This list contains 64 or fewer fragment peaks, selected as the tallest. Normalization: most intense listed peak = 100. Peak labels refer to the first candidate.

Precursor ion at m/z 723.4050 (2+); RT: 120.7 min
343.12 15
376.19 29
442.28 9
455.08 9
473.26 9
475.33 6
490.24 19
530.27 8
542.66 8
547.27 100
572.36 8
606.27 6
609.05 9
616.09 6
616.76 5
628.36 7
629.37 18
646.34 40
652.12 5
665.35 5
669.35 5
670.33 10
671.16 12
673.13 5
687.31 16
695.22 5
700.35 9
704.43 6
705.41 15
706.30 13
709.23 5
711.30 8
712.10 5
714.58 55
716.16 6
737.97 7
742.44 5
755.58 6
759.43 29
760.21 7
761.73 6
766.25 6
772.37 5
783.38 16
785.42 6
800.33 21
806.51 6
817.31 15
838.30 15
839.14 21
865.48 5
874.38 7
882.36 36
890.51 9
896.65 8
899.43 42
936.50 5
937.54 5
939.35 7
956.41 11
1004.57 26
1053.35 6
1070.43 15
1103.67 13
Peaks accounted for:
ion	m/z
y1 +K[TMT6plex]	376.19
y2 +N	490.24
y3 +G	547.27
y4 +V	646.34
y5 +L	759.43
y6 +M	890.51
y7 +N	1004.57
y8 +V	1103.67
y9^2+ +I	609.05
b3 +NDI	343.12
b4 +V	442.28
b6 +NM	687.31
b7 +L	800.33
b8 +V	899.43
b9 +G	956.41
b10 +N	1070.43
y2-NH3	473.26
y3-NH3	530.27
y4-H2O	628.36
y4-NH3	629.37
y5-NH3	742.44
b6-H2O	669.35
b6-NH3	670.33
b7-NH3	783.38
b8-NH3	882.36
b9-NH3	939.35
b10-NH3	1053.35
a7	772.37
parent-H2O^2+	714.58
Putative peptide: NDIVNMLVGNK[TMT6plex] - very strong
Monoisotopic mass: 1444.7911 Da; Matched intensity: 68%; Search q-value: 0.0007; Protein: Ras-related protein Rab-18 (RAB18, Q9NP72); Protein's organism: Homo sapiens; Measured neutral mass: 1444.795 Da

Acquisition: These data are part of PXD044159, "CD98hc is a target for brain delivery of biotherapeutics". The biological material was derived from Homo sapiens. Digestion was done with trypsin. Instrument: Orbitrap Fusion (fragmentation by CID). Fragment masses are of low resolution, good to about 0.5 m/z.